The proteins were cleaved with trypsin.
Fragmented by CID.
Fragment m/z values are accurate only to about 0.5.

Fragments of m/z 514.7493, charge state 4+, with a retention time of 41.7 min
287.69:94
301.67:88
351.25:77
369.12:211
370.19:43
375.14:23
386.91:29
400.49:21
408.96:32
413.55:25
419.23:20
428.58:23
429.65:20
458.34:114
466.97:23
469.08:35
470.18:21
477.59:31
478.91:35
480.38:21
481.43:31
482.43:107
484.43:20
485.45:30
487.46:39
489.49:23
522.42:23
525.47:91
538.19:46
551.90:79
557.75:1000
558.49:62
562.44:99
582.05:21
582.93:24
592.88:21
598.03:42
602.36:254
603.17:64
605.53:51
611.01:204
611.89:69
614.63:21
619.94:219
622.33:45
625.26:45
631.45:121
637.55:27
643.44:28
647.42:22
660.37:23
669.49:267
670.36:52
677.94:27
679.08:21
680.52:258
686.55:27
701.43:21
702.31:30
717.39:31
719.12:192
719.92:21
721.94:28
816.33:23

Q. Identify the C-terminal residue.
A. Lysine (K)

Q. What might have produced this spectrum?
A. QPC(cam)PHVVDC(cam)FVSRPTEK
Conf.: almost certain

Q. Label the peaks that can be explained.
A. 557.75 [y14(3+)], 669.49 [y11(2+)], 602.36 [b5-H2O], 619.94 [y10(2+)], 369.12 [b3-NH3], 611.01 [y10-H2O(2+) or y15(3+)], 719.12 [y12(2+)], 458.34 [b8-H2O(2+)], 482.43 [y8(2+)], 562.44 [y9(2+)], 525.47 [y13(3+)], 603.17 [b5-H2O isotope], 370.19 [b3-NH3 isotope], 717.39 [y6]

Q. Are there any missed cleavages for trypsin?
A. Count: 0.

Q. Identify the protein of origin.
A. Gap junction gamma-2 protein (Gjc2, Q8BQU6, Mus musculus), residues 247 to 263; it is shared, with other genes numbering 3.

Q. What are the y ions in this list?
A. y6, y8, y9, y10, y11, y12, y13 and y14.

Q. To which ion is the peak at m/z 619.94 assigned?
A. The annotation at m/z 619.94 is y10(2+), which stands for the last 10 residues (DCFVSRPTEK), charge 2+.